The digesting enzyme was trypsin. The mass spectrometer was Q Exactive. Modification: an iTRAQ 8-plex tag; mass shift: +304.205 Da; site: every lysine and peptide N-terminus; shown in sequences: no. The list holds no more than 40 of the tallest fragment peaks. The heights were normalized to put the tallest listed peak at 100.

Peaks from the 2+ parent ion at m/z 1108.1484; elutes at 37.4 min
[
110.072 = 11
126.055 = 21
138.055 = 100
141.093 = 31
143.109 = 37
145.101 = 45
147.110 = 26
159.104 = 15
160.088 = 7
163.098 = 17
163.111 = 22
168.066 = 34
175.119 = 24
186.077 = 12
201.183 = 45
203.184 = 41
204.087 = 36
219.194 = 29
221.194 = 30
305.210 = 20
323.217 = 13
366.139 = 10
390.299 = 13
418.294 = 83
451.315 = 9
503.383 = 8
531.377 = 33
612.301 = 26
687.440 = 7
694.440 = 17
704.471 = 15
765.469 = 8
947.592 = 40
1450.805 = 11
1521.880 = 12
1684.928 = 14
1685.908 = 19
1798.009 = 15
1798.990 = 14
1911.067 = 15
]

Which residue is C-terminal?
It is arginine (R).

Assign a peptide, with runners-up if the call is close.
LIYATSSLDSGVPKR, 0.99

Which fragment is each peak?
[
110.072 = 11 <?>
126.055 = 21 <?>
138.055 = 100 <?>
141.093 = 31 <?>
143.109 = 37 <?>
145.101 = 45 <?>
147.110 = 26 <?>
159.104 = 15 <?>
160.088 = 7 <?>
163.098 = 17 <?>
163.111 = 22 <?>
168.066 = 34 <?>
175.119 = 24 <y1>
186.077 = 12 <?>
201.183 = 45 <?>
203.184 = 41 <?>
204.087 = 36 <?>
219.194 = 29 <?>
221.194 = 30 <?>
305.210 = 20 <tag ion>
323.217 = 13 <?>
366.139 = 10 <?>
390.299 = 13 <a1>
418.294 = 83 <b1>
451.315 = 9 <?>
503.383 = 8 <a2>
531.377 = 33 <b2>
612.301 = 26 <?>
687.440 = 7 <y3-NH3>
694.440 = 17 <b3>
704.471 = 15 <y3>
765.469 = 8 <b4>
947.592 = 40 <y6>
1450.805 = 11 <y11>
1521.880 = 12 <y12>
1684.928 = 14 <y13>
1685.908 = 19 <?>
1798.009 = 15 <y14>
1798.990 = 14 <?>
1911.067 = 15 <?>
]

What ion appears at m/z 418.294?
m/z 418.294 corresponds to b1, i.e. the first residue (L), charge 1+.

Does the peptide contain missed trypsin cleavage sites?
Missed cleavage count: 1; located after K14.